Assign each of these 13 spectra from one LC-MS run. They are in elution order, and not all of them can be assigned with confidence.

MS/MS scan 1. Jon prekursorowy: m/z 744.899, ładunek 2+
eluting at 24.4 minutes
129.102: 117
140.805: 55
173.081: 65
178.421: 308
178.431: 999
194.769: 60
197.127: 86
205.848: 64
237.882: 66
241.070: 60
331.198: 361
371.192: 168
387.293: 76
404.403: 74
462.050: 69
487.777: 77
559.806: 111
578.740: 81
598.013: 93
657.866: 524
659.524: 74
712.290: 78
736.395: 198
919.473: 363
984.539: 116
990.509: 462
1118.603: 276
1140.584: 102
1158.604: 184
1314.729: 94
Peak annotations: 331.198 is y3 | 919.473 is y9 | 990.509 is y10 | 1118.603 is y11 | 559.806 is y11++ | 1314.729 is y13 | 657.866 is y13++ | 371.192 is b4 | 1158.604 is b12 | 129.102 is y1-H2O | 1140.584 is b12-H2O | 197.127 is internal PV
Sequence: SSPVKAGVETTTPSK
Probability correct: 90%
Also possible: n/a
Explained intensity: 52%

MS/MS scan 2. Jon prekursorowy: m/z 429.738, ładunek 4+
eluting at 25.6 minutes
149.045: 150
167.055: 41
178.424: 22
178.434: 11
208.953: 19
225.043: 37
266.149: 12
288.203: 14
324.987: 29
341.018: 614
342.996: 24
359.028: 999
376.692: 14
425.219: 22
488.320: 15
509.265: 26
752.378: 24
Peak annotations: 288.203 is y2 | 488.320 is y4 | 752.378 is b6 | 376.692 is b6++ | 425.219 is b7++ | 509.265 is b9++
Sequence: TRQTHQPPAPNSLIR
Probability correct: 90%
Also possible: n/a
Explained intensity: 6%; Species: Homo sapiens

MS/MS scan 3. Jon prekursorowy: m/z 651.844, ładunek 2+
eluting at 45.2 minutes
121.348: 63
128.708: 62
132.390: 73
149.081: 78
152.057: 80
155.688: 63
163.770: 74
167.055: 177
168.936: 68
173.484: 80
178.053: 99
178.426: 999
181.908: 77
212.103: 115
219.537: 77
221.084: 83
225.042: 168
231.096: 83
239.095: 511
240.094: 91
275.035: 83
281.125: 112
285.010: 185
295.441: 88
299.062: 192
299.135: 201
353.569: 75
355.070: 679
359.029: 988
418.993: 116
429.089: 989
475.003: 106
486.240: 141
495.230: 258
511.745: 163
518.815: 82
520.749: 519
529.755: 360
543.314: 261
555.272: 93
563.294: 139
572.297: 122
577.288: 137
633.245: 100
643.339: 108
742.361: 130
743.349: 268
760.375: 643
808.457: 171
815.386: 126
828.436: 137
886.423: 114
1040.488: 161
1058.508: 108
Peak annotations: 543.314 is y5 | 808.457 is y8 | 495.230 is b4 | 760.375 is b7 | 486.240 is b9++ | 1058.508 is b10 | 529.755 is b10++ | 212.103 is b2-H2O | 742.361 is b7-H2O | 743.349 is b7-NH3 | 1040.488 is b10-H2O | 520.749 is b10-H2O++ | 577.288 is b11-H2O++ | 281.125 is internal PNS-H2O | 299.135 is internal PNS
Sequence: QTHQPPAPNSLI
Probability correct: 75%
Also possible: other 25%

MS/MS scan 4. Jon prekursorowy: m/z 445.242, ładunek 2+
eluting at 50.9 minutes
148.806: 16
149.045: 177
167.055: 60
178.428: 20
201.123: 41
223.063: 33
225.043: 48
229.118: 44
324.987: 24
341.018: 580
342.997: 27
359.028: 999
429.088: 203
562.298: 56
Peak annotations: 562.298 is y5 | 229.118 is b2 | 201.123 is a2
Sequence: DLVPGNFK
Probability correct: 65%
Also possible: other 35%

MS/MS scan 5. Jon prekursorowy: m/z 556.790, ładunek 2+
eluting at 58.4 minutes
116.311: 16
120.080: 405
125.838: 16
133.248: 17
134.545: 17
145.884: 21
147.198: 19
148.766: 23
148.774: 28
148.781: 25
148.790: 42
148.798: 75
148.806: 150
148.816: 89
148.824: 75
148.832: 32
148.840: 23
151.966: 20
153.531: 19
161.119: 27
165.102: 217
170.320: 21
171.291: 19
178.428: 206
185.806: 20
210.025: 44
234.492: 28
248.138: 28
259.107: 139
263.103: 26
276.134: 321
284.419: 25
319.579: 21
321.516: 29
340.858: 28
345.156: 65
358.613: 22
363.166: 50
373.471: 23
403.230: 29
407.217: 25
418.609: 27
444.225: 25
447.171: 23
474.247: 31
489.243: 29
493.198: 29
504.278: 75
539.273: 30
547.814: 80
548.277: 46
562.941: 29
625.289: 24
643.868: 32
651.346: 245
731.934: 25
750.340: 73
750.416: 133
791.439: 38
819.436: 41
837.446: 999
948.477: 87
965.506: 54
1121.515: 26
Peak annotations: 403.230 is y3 | 504.278 is y4 | 651.346 is y5 | 750.416 is y6 | 837.446 is y7 | 965.506 is y8 | 276.134 is b2 | 363.166 is b3 | 819.436 is y7-H2O | 948.477 is y8-NH3 | 474.247 is y8-H2O++ | 259.107 is b2-NH3 | 345.156 is b3-H2O | 444.225 is b4-H2O | 248.138 is a2 | 548.277 is precursor-NH3++ | 120.080 is F immonium
Sequence: FQSVFTVT(fo)R
Probability correct: 85%
Also possible: other 15%
Explained intensity: 59%; Species: Homo sapiens

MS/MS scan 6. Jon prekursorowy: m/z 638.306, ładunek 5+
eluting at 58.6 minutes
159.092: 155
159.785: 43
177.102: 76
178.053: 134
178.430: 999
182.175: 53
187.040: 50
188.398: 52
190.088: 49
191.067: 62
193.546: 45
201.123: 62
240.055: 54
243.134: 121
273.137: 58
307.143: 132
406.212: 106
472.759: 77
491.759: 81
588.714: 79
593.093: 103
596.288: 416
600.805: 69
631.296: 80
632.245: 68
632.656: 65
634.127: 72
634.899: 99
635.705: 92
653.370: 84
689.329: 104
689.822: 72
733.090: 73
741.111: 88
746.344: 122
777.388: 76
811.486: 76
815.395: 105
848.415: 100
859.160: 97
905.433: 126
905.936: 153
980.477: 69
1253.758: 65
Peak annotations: 307.143 is y2 | 406.212 is y3 | 596.288 is y10++ | 689.329 is y11++ | 746.344 is y12++ | 243.134 is b2 | 653.370 is b12++ | 848.415 is b15++ | 905.433 is b16++ | 159.092 is W immonium | 905.936 is b16++ isotope
Sequence: LEVLHKGVWGSVC(cam)DDNWGEKEDQVVC(cam)K with an M+1 precursor
Probability correct: 90%
Also possible: n/a
Explained intensity: 33%; Species: Homo sapiens

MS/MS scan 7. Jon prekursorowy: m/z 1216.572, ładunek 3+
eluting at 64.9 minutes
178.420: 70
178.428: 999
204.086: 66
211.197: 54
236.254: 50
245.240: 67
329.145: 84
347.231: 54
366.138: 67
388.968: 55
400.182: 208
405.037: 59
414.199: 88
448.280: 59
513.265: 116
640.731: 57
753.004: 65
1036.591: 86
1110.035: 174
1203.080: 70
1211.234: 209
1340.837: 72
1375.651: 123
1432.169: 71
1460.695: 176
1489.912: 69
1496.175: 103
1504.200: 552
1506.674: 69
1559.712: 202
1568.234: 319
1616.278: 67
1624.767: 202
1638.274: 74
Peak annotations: 347.231 is y3 | 448.280 is y4 | 1036.591 is y10 | 1110.035 is y20++ | 1203.080 is y22++ | 1432.169 is y26++ | 1460.695 is y27++ | 1504.200 is y28++ | 1568.234 is y29++ | 1624.767 is y30++ | 329.145 is b3 | 400.182 is b4 | 513.265 is b5 | 1559.712 is y29-NH3++ | 1616.278 is y30-NH3++ | 414.199 is internal DNAL
Sequence: VDNALQSGNSQESVTEQDSKDS(fo)TYSLSSTLTLSK
Probability correct: 10%
Also possible: VDNALQSGNSQESVTEQDS(fo)KDSTYSLSSTLTLSK 10%; VDNALQSGNSQESVTEQDSKDST(fo)YSLSSTLTLSK 5%; VDNALQSGNSQESVT(fo)EQDSKDSTYSLSSTLTLSK 5%; other 70%
Too few site-determining ions to place the modification firmly.

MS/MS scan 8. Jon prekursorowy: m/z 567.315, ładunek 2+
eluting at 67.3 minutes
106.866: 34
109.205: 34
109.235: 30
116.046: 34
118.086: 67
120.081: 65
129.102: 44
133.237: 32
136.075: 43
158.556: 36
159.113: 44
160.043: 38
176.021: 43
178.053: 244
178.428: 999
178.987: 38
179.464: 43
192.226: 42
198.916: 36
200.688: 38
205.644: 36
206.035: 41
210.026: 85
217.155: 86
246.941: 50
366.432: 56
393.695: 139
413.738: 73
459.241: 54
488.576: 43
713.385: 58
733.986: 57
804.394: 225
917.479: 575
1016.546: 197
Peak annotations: 118.086 is y1 | 217.155 is y2 | 804.394 is b7 | 917.479 is b8 | 459.241 is b8++ | 1016.546 is b9 | 393.695 is b7-H2O++
Sequence: KDVSLTC(cam)LVV
Probability correct: 60%
Also possible: other 40%

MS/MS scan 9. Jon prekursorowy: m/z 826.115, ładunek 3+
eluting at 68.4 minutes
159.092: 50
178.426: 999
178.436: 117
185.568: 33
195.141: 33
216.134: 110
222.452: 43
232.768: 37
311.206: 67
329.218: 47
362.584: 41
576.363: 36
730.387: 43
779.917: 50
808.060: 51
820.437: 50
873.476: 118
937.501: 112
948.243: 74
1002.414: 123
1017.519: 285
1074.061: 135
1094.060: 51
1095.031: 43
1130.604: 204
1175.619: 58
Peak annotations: 873.476 is y15++ | 937.501 is y16++ | 1017.519 is y17++ | 1074.061 is y18++ | 1130.604 is y19++ | 216.134 is b2 | 329.218 is b3 | 730.387 is b6 | 311.206 is b3-H2O | 159.092 is W immonium
Sequence: SKLIC(cam)QATGFSPRQIQVSWLR with an M+1 precursor
Probability correct: 90%
Also possible: n/a
Explained intensity: 39%; Species: Homo sapiens

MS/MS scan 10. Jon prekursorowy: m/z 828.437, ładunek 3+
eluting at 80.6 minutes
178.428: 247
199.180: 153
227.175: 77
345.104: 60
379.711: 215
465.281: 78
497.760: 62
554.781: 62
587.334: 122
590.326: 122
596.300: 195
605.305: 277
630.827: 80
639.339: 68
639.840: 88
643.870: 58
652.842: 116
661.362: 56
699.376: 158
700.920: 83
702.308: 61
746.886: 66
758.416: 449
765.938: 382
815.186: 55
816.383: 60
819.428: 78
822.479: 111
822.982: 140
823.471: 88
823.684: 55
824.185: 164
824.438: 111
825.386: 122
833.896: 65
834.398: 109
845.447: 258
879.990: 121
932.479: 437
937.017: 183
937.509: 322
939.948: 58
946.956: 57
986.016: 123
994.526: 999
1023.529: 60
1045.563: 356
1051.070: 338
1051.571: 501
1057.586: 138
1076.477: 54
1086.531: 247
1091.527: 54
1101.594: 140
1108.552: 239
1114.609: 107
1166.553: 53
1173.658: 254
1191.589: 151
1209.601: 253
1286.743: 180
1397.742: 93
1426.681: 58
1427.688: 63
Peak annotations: 227.175 is b2 | 465.281 is b4 | 497.760 is b9++ | 1108.552 is b10 | 554.781 is b10++ | 1209.601 is b11 | 605.305 is b11++ | 833.896 is b15++ | 1091.527 is b10-NH3 | 1191.589 is b11-H2O | 596.300 is b11-H2O++ | 652.842 is b12-H2O++ | 825.386 is b15-NH3++ | 946.956 is b17-H2O++ | 199.180 is a2 | 345.104 is internal DND | 834.398 is b15++ isotope
Sequence: IITHPNFNGNTLDNDIMLIKLS
Probability correct: 80%
Also possible: other 20%

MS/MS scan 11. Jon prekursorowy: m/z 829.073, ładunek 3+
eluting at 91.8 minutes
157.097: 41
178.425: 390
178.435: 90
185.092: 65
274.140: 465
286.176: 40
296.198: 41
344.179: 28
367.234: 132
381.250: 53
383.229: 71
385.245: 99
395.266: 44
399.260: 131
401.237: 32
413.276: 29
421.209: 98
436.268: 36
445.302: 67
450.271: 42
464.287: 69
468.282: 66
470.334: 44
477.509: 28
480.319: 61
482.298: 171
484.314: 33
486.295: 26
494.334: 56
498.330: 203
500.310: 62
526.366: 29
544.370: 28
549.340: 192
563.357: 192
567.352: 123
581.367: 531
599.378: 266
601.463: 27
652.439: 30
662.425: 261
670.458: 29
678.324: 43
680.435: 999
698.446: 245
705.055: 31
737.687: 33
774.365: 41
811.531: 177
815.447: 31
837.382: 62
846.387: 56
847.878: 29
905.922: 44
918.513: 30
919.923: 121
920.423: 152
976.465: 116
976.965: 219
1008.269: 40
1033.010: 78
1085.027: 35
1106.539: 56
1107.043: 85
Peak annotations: 274.140 is y3 | 421.209 is y4 | 436.268 is b4 | 774.365 is b14++ | 846.387 is b16++ | 919.923 is b17++ | 976.465 is b18++ | 1033.010 is b19++ | 1106.539 is b20++ | 837.382 is b16-H2O++ | 920.423 is b17++ isotope | 976.965 is b18++ isotope | 1107.043 is b20++ isotope
Sequence: KGHIYQGS(fo)EADSVFSGFLIFPSA
Probability correct: 15%
Also possible: KGHIYQGSEADS(fo)VFSGFLIFPSA 15%; other 70%
Too few site-determining ions to place the modification firmly.

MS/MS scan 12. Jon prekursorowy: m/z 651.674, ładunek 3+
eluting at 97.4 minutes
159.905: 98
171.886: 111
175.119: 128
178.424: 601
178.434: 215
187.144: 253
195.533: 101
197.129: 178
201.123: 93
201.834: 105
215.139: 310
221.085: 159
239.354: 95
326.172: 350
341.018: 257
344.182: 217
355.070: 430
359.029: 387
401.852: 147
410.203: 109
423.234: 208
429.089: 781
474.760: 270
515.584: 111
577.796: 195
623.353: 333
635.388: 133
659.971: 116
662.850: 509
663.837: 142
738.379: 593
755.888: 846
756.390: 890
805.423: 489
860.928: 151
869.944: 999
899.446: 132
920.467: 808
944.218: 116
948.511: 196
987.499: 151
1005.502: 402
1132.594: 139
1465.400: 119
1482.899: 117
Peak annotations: none made
Sequence: no peptide assigned

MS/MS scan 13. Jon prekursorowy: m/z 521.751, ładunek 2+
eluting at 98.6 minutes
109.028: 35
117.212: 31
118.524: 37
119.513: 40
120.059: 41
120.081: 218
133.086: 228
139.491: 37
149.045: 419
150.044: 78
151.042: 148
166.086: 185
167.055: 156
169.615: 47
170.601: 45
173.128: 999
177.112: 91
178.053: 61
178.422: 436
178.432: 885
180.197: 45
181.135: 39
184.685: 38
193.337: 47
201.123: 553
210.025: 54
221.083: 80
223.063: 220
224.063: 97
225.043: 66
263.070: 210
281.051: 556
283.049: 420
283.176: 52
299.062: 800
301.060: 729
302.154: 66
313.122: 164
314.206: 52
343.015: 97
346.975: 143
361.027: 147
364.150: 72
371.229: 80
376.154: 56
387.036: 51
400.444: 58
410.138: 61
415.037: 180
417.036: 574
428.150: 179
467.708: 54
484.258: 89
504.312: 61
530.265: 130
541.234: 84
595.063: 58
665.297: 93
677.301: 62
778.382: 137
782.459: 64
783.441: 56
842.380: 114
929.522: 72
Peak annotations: 166.086 is y1 | 313.122 is y2 | 428.150 is y3 | 541.234 is y4 | 842.380 is y7 | 201.123 is b2 | 314.206 is b3 | 371.229 is b4 | 364.150 is y3-CH4SO | 410.138 is y3-H2O | 665.297 is y6-CH4SO | 778.382 is y7-CH4SO | 484.258 is b5-H2O | 173.128 is a2 | 302.154 is internal IGM | 376.154 is internal IDM(ox) | 120.081 is F immonium
Sequence: SIIGMIDM(ox)F
Probability correct: 99%
Also possible: n/a
Explained intensity: 28%

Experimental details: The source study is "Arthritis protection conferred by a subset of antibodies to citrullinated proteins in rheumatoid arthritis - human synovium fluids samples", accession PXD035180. Biological source: Homo sapiens. Recorded for this sample: material: synovial fluid, immunoprecipitated; clinical group: rheumatoid arthritis. Protein digestion was performed with trypsin. Acquisition: HCD on Orbitrap Fusion Lumos.